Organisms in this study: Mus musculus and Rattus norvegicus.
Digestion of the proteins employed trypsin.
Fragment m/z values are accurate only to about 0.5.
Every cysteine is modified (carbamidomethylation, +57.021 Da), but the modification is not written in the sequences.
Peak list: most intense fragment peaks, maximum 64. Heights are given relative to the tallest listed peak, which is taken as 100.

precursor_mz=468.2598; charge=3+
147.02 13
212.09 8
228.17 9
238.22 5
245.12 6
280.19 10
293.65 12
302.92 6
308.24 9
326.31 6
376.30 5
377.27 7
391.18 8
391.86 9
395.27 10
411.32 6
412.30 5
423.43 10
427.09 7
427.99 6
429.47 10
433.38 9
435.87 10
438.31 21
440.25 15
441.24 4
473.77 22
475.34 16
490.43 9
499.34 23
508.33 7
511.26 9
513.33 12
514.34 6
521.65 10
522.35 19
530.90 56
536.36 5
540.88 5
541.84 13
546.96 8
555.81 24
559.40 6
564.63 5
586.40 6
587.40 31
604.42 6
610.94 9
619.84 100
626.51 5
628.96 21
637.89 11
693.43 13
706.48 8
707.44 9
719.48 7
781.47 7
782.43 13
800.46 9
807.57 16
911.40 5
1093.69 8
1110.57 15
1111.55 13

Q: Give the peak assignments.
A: 147.02 (y1), 212.09 (b2-H2O), 238.22 (y4++), 302.92 (y5++), 326.31 (b3-NH3), 391.18 (b7-H2O++), 438.31 (y7++), 440.25 (b4-NH3), 441.24 (b4-NH3 M+1), 473.77 (y8++), 475.34 (y4), 499.34 (b9-H2O++), 508.33 (b9++), 511.26 (b5-NH3), 530.90 (y9++), 555.81 (b10-H2O++), 586.40 (y5-H2O), 587.40 (y10++), 604.42 (y5), 619.84 (b11-H2O++), 628.96 (b11++ or y11-H2O++), 637.89 (y11++), 719.48 (y6), 781.47 (b7-H2O), 911.40 (b8-NH3), 1110.57 (b10-H2O), 1111.55 (b10-H2O M+1)

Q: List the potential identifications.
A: {"QTLNARDESIKK": "confident, 99%"}

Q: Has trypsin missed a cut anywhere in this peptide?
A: Missed cleavages: 2; C-terminal to R6 and K11.

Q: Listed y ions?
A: y1, y4, y5, y6, y7, y8, y9, y10 and y11.

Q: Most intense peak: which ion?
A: It is b11-H2O++ at m/z 619.84: the first 11 residues (QTLNARDESIK), charge 2+ after loss of water.

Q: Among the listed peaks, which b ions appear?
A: b9.